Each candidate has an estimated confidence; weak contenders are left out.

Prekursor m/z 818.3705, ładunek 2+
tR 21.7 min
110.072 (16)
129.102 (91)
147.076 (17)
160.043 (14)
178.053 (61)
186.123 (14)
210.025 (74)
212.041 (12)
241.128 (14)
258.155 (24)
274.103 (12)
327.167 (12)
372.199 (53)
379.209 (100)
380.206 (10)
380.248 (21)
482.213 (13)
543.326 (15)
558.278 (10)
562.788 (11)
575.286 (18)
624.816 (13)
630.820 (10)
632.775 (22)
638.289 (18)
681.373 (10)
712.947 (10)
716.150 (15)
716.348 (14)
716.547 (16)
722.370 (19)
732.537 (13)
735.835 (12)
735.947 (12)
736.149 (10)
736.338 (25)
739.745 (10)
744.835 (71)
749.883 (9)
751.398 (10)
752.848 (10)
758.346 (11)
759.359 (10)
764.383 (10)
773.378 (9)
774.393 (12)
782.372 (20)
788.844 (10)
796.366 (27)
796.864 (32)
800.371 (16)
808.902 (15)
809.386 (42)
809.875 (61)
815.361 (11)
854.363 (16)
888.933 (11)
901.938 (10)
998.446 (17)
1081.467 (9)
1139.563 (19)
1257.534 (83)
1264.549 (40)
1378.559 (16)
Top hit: TRNPPSESEGSDGRF (prob. 90%)
PTMs: none | Molecular formula: C66H102N22O27 | Calculated mass: 1634.7285 Da | Mass error: -1.2 ppm | Backbone bonds with an ion: 6 of 14 | Protein match: Phosphatidylinositol 5-phosphate 4-kinase type-2 gamma (PIP4K2C, Q8TBX8) | Location: 127-141 | Species: Homo sapiens
Marked peaks: 379.209 -> y_3, 638.289 -> y_6, 854.363 -> y_8, 1264.549 -> y_12, 632.775 -> y_12^2, 258.155 -> b_2, 372.199 -> b_3, 782.372 -> b_7, 998.446 -> b_9, 1257.534 -> b_12, 735.835 -> b_14^2, 241.128 -> b_2-17, 274.103 -> internal SEG

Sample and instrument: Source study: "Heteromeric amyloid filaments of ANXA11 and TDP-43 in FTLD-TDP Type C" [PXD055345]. The material is from Homo sapiens. Conditions of this sample: material: prefrontal cortex, sarkosyl-insoluble filament extract; clinical group: FTLD-TDP type C; extract: sarkosyl-insoluble, chymotrypsin digest; fraction: 1. Protease: chymotrypsin. Setup: Q Exactive Plus, HCD.